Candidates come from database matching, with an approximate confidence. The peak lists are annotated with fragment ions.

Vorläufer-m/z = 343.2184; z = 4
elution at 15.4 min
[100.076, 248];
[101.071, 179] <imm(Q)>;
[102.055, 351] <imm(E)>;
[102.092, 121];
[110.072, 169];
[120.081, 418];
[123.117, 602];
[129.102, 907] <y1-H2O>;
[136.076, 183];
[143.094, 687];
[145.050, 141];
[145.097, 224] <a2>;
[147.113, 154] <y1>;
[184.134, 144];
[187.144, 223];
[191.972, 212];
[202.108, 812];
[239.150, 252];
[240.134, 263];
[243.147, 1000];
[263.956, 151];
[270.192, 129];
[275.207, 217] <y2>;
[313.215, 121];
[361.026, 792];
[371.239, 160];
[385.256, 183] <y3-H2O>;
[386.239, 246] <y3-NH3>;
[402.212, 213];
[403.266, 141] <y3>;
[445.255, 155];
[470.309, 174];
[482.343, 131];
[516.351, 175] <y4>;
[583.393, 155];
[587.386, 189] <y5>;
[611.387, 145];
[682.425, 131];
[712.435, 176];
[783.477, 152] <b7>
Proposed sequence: ATIRVLEAIQKK
Assignment confidence: fairly confident
Modified residues: none | Precursor error: -0.6 ppm | Matched intensity: 28% | Cleavages seen: 5 of 11 | Protein: Paired amphipathic helix protein Sin3a (SIN3A, Q96ST3) | Location: 628-639 | Precursor neutral mass: 1368.844 Da | Residues the ladder does not order: A1-E7

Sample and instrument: Sample origin: Homo sapiens. Conditions of this sample: material: kidney tumour tissue; clinical group: renal cell carcinoma; extract: HLA class I immunopeptides (W6/32 immunoprecipitation); fraction: 3. Undigested sample; no protease applied. The peptides were measured on Q Exactive HF.